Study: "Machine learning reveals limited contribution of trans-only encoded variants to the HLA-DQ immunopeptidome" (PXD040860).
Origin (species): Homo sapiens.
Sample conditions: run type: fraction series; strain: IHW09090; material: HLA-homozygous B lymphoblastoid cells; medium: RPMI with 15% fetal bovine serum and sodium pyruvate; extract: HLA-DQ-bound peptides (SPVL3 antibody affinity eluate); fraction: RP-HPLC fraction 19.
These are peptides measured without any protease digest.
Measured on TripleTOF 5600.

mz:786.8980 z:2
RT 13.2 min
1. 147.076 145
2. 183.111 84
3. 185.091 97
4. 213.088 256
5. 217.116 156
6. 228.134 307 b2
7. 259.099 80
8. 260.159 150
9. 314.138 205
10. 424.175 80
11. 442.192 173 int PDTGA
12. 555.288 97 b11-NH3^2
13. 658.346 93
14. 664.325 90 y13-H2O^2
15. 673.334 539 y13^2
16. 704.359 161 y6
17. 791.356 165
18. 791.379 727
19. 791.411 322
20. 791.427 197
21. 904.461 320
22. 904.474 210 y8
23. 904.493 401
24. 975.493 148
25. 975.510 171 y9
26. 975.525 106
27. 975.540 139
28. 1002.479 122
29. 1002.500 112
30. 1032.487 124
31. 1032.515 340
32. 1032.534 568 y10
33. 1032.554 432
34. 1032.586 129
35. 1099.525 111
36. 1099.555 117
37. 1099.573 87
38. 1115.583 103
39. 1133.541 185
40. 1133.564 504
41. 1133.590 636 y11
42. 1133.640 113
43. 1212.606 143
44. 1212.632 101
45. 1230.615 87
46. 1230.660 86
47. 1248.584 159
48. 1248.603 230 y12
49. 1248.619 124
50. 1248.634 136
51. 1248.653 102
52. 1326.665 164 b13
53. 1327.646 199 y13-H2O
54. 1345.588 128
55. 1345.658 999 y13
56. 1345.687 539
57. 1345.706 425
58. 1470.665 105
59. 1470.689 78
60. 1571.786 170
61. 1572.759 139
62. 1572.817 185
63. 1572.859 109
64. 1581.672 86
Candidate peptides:
#1 INPDTGAISTRAELD (prob. 0.99)
Share of listed intensity explained: 33%
Bond coverage: 8 of 14
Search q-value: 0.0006
From protein: Cadherin-1 (CDH1, P12830)
Location: 535-549
Taxon: Homo sapiens
Order not fixed by the main ion series: I1-N2, I8-S9, T10-E13, L14-D15